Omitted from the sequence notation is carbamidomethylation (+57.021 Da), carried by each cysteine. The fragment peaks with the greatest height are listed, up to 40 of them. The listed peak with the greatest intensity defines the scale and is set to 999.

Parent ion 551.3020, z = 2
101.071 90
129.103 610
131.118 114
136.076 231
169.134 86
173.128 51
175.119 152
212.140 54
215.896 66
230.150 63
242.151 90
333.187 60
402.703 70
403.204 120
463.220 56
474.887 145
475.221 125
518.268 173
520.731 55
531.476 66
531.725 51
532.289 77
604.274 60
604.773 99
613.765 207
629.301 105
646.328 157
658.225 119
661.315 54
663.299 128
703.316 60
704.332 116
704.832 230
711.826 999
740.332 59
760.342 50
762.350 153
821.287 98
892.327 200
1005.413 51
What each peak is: [(175.12, "y1 +R"), (333.19, "y3 +AS"), (532.29, "y5 +AQ"), (173.13, "a2"), (101.07, "imm. Q")]
Proposed peptide: LSQQLAQASR
Confidence: fairly confident
Runners-up: TVQQEEIVR - doubtful
Formula: C45H80N16O16
Calculated monoisotopic mass: 1100.5938 Da
Precursor mass error: -4.0 ppm
Intensity explained: 8%
Bonds covered: 3 of 9
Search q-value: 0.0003
Protein's organism: Mus musculus
Order taken from the database: L1-L5, A6-Q7, A8-S9

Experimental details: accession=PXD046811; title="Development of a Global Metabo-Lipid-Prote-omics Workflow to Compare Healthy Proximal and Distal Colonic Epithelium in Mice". The sample was obtained from Mus musculus. Conditions of this sample: genotype: wild type; health: healthy. The digest was prepared with trypsin. Run on Q Exactive HF-X, fragmented with HCD.